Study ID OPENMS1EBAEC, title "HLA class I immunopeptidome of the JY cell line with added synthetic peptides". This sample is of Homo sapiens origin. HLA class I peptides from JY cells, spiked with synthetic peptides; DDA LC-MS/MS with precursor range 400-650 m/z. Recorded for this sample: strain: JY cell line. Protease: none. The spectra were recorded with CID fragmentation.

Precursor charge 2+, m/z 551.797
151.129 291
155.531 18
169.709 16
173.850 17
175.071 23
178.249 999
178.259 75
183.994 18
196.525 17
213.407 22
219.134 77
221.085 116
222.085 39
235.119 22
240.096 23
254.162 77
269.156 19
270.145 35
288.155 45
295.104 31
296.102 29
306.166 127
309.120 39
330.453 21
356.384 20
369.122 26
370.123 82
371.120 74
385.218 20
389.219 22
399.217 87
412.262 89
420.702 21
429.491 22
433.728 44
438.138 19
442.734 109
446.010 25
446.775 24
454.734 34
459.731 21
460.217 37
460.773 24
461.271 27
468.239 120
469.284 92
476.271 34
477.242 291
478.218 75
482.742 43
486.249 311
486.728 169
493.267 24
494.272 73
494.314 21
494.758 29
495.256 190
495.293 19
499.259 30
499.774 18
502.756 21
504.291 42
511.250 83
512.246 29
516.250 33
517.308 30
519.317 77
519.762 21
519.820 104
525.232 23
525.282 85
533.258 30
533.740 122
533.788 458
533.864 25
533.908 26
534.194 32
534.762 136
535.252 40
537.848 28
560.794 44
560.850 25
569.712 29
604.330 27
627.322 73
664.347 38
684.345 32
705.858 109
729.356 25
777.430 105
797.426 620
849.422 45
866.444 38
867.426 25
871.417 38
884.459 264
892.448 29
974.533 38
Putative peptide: RPTGSQGLSSL [almost certain]
Elemental formula: C45H79N15O17
Monoisotopic mass: 1101.5778 Da
Share of listed intensity explained: 30%
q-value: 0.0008
Measured neutral mass: 1101.579 Da
Marked peaks: 219.134 -> y2, 254.162 -> b2, 288.155 -> y3-H2O, 306.166 -> y3, 399.217 -> b8(2+), 433.728 -> b9-H2O(2+), 442.734 -> b9(2+), 476.271 -> y5, 477.242 -> b10-H2O(2+), 486.249 -> b10(2+), 499.259 -> b5, 604.330 -> y6, 627.322 -> b6, 684.345 -> b7, 797.426 -> b8, 866.444 -> b9-H2O, 867.426 -> b9-NH3, 884.459 -> b9